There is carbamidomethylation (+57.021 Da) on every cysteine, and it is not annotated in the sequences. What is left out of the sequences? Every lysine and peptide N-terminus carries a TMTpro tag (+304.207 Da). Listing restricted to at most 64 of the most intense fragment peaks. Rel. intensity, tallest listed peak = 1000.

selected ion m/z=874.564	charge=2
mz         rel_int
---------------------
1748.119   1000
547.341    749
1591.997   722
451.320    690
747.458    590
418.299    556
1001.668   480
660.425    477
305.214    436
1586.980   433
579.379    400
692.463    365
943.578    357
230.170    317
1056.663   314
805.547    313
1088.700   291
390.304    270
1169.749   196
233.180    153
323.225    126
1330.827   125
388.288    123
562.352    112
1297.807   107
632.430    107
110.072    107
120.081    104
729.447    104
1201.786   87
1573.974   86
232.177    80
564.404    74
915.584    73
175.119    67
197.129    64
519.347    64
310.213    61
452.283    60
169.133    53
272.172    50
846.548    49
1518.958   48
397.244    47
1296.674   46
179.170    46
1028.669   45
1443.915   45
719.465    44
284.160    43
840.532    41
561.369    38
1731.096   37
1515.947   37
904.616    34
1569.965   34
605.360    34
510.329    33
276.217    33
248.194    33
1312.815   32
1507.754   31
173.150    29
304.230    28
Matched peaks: 451.320: y1; 579.379: y2; 692.463: y3; 805.547: y4; 904.616: y5; 1001.668: y6; 1088.700: y7; 1201.786: y8; 1330.827: y9; 418.299: b1; 547.341: b2; 660.425: b3; 747.458: b4; 943.578: b6; 1056.663: b7; 1169.749: b8; 1297.807: b9; 561.369: y2-H2O; 562.352: y2-NH3; 1312.815: y9-H2O; 729.447: b4-H2O; 390.304: a1; 519.347: a2; 632.430: a3; 719.465: a4; 915.584: a6; 1028.669: a7; 1748.119: precursor; 169.133: int(PV-CO); 197.129: int(PV); 284.160: int(SPV); 310.213: int(PVL); 397.244: int(ISPV); 305.214: cleaved tag
Top candidate: IEISPVLLQK, probability 99%
PTMs: only the fixed ones
Monoisotopic mass: 1747.1105 Da
Share of listed intensity explained: 74%
Backbone bonds with an ion: 9 of 9
Measured neutral mass: 1747.113 Da
Order taken from the database: none

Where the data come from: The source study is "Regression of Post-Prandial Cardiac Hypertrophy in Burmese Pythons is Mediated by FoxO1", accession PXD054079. The sample derives from Python bivittatus. Protein cleavage by trypsin. Measurements were performed with Q Exactive HF-X as the instrument. Fragment m/z values are singly charged equivalents where a charge could be assigned, and as recorded otherwise.